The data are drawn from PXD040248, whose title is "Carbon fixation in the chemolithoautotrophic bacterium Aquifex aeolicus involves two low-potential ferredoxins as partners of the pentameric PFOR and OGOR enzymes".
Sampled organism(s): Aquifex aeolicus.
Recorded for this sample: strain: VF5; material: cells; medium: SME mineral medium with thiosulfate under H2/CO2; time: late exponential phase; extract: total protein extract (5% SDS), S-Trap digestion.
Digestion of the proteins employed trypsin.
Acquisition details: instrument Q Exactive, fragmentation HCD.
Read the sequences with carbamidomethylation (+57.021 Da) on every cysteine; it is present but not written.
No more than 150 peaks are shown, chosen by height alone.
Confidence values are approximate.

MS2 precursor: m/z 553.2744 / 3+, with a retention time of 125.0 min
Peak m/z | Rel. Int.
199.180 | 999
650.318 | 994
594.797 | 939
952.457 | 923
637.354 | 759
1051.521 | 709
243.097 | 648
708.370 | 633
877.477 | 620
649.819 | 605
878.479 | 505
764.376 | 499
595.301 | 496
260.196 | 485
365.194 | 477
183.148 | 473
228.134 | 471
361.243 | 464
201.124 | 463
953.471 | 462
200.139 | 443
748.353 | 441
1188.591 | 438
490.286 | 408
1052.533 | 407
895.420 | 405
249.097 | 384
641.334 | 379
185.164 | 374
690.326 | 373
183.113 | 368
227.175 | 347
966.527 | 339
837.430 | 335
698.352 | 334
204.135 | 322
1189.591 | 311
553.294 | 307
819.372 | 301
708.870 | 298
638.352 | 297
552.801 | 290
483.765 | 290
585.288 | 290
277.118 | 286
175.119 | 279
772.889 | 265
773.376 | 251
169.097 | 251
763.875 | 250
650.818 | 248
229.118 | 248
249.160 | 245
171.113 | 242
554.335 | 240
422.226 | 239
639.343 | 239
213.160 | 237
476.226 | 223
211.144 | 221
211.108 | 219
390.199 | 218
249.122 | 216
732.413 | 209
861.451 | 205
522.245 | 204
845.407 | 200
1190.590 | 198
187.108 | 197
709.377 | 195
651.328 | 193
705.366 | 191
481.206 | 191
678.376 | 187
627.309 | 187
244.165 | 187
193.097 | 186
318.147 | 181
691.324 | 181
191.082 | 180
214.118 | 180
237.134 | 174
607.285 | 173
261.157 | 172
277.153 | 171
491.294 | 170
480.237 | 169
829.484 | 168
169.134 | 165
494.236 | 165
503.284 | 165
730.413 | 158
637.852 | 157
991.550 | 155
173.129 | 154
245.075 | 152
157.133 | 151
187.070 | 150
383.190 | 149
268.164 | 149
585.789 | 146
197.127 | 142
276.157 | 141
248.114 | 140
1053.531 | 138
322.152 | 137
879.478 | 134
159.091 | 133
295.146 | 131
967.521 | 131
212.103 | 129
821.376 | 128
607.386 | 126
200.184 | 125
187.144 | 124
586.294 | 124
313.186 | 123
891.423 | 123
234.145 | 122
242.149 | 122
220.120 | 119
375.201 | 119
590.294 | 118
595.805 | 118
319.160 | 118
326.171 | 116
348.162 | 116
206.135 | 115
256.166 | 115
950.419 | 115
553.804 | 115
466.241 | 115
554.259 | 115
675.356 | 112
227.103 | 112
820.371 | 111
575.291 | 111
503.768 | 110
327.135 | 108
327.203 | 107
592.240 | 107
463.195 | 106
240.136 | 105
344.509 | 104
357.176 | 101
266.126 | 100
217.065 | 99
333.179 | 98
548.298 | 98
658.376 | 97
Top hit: [+42.0106]-AEVQHVDEAFETLK [firm, 99%]
Calculated monoisotopic mass: 1656.7995 Da; Precursor mass error: +1.1 ppm; Matched intensity: 36%; Cleavages seen: 11 of 13; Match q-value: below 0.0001; From protein: CoA-binding domain-containing protein (aq_1869, O67717); Position in protein: 2-15; Taxon: Aquifex aeolicus; Order taken from the database: V3-Q4, L13-K14
Interpreted peaks: [(650.32, "y11-NH3(2+)"), (594.80, "y10(2+)"), (952.46, "y8"), (637.35, "y5"), (1051.52, "y9"), (243.10, "b2"), (708.37, "y12(2+)"), (649.82, "y11-H2O(2+)"), (764.38, "y13-NH3(2+)"), (595.30, "y10(2+) isotope"), (260.20, "y2"), (365.19, "int(VQH)"), (361.24, "y3"), (1188.59, "y10"), (490.29, "y4"), (1052.53, "y9 isotope"), (837.43, "y7"), (1189.59, "y10 isotope"), (708.87, "y12(2+) isotope"), (638.35, "y5 isotope"), (772.89, "y13(2+)"), (763.88, "y13-H2O(2+)"), (650.82, "y11-NH3(2+) isotope"), (1190.59, "y10 2nd isotope"), (709.38, "y12(2+) 2nd isotope"), (481.21, "int(HVDE)"), (237.13, "y4-NH3(2+)"), (607.29, "b5"), (491.29, "y4 isotope"), (494.24, "int(EVQH)"), (1053.53, "y9 2nd isotope"), (821.38, "b7"), (595.81, "y10(2+) 2nd isotope"), (950.42, "b8"), (357.18, "int(EVQ)")]